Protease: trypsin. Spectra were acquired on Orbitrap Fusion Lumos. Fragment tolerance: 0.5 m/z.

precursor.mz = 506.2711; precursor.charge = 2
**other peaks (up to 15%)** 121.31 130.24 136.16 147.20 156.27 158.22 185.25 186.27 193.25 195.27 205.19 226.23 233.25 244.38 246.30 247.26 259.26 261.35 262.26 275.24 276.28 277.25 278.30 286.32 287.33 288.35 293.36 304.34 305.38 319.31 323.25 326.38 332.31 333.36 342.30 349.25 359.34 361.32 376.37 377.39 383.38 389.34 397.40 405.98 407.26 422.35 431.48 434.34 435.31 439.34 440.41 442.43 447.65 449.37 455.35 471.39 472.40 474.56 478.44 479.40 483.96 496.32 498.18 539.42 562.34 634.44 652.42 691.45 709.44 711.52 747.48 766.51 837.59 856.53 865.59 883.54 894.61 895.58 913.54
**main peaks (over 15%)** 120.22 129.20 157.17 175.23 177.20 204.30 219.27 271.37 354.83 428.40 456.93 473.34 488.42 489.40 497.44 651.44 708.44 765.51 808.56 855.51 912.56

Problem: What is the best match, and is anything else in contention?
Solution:
#1 VGFGYGK(+57.02)AR - 90%

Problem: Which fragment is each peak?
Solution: 120.22: Imm-F | 129.20: a2 | 136.16: Imm-Y | 157.17: b2 | 175.23: y1 | 246.30: y2 | 276.28: a3 | 286.32: b3-H2O | 304.34: b3 | 326.38: y5^2+ | 354.83: y6^2+ | 361.32: b4 | 428.40: y7^2+ | 431.48: y3 | 456.93: y8^2+ | 471.39: y4-NH3 | 488.42: y4 | 489.40: y4 M+1 | 497.44: parent-H2O^2+ | 634.44: y5-NH3 | 651.44: y5 | 652.42: y5 M+1 | 691.45: y6-NH3 | 708.44: y6 | 709.44: y6 M+1 | 766.51: b7 | 855.51: y7 | 856.53: y7 M+1 | 912.56: y8 | 913.54: y8 M+1

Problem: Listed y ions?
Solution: y1, y2, y3, y4, y5, y6, y7 and y8.